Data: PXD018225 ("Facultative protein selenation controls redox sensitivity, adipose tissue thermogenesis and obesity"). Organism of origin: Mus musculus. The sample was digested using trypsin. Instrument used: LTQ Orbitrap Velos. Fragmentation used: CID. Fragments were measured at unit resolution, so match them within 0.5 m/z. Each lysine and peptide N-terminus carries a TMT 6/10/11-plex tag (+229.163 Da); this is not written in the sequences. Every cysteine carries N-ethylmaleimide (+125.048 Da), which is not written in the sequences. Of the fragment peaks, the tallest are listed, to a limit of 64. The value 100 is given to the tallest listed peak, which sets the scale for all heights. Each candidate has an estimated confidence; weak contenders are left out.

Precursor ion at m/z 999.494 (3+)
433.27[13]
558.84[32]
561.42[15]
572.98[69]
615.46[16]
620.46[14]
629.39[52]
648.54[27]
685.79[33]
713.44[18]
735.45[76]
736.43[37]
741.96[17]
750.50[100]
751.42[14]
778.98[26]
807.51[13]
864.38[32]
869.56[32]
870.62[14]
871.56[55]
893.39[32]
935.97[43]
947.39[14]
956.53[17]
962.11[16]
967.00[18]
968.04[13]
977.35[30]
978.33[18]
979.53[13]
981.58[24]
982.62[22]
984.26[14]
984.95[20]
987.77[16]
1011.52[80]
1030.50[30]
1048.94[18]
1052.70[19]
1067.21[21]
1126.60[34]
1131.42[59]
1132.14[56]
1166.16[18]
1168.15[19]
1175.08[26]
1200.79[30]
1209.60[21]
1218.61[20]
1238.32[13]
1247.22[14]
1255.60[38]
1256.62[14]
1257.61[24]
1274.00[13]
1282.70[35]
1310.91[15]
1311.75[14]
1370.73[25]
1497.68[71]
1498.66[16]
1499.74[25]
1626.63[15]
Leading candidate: EIET[Formyl]YHNLLEGGQEDFESSGAGK (prob. 0.85); other (prob. 0.15)
Mods: formylation on T4
Theoretical neutral mass: 2995.4453 Da
Bond coverage: 17 of 22
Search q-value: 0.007
From protein: Keratin, type I cytoskeletal 9 (KRT9, P35527)
Residues: 450-472
Protein's organism: Homo sapiens
Neutral mass: 2995.460 Da
Residues whose order the peaks leave open: E1-Y5, G22-K23
Ion assignments: {"433.27": "y2", "561.42": "y4", "572.98": "b7++", "629.39": "b8++", "648.54": "y5", "685.79": "b9++", "735.45": "y6", "736.43": "y6 13C", "750.50": "b10++", "778.98": "b11++", "807.51": "b12++", "864.38": "y7", "871.56": "b13++", "893.39": "b5", "935.97": "b14++", "984.26": "y17++", "984.95": "b15-NH3++ or b15-H2O++", "1011.52": "y8", "1030.50": "b6", "1052.70": "y18++", "1067.21": "b16++", "1126.60": "y9", "1131.42": "b17++", "1166.16": "b18-H2O++", "1175.08": "b18++", "1209.60": "b19-H2O++", "1218.61": "b19++", "1247.22": "b20++", "1255.60": "y10", "1256.62": "y10 13C", "1257.61": "b8", "1282.70": "b21++", "1370.73": "b9", "1497.68": "y13", "1498.66": "y13 13C", "1499.74": "b10", "1626.63": "y14"}